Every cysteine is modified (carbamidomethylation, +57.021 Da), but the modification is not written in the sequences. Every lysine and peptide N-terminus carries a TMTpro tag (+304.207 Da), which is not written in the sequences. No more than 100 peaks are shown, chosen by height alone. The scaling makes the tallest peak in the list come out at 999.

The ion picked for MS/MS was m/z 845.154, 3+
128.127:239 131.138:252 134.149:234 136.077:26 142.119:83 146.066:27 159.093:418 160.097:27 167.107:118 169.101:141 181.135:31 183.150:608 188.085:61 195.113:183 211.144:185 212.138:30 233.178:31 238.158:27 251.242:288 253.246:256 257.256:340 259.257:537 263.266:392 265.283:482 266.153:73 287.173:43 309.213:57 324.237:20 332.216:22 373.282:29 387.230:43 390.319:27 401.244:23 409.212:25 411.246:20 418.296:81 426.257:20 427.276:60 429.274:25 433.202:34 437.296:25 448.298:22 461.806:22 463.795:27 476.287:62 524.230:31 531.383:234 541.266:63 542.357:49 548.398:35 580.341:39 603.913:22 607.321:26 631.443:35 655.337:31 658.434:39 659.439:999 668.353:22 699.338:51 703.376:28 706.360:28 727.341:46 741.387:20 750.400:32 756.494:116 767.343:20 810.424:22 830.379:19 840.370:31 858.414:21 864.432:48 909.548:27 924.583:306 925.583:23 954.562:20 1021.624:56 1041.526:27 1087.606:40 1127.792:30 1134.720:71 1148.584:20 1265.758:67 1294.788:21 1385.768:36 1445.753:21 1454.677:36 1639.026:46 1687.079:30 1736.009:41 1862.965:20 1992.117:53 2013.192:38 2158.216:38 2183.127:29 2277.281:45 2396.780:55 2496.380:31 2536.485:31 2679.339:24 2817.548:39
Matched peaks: reporter 128.127; reporter 131.138; reporter 134.149; imm. W 159.093; imm. W M+1 160.097; y3 332.216; b1 418.296; internal PPAPI 476.287; b2 531.383; y5 542.357; a3 631.443; b3 659.439; internal PLDTNW 727.341; b4 756.494; b6 924.583; b6 M+1 925.583; b7 1021.624; y9-NH3 1041.526; b8 1134.720; b9 1265.758; b15 1992.117
Proposed peptide: LLQPPAPIMPLDTNWPLLTV
Assignment confidence: 99%
Theoretical neutral mass: 2532.4350 Da | Matched intensity: 37% | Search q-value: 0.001 | Observed mass: 2532.440 Da | Specificity: one end was not made by the enzyme

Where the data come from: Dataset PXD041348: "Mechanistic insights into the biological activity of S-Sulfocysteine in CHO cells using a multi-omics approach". The biological material was derived from Cricetulus griseus. Experimental condition: run type: fraction series; strain: CHO-K1 GS; material: cells; extract: tryptic peptides, high pH reversed-phase fraction; fraction: fraction 4. Digested with trypsin. MS/MS acquired on timsTOF Pro.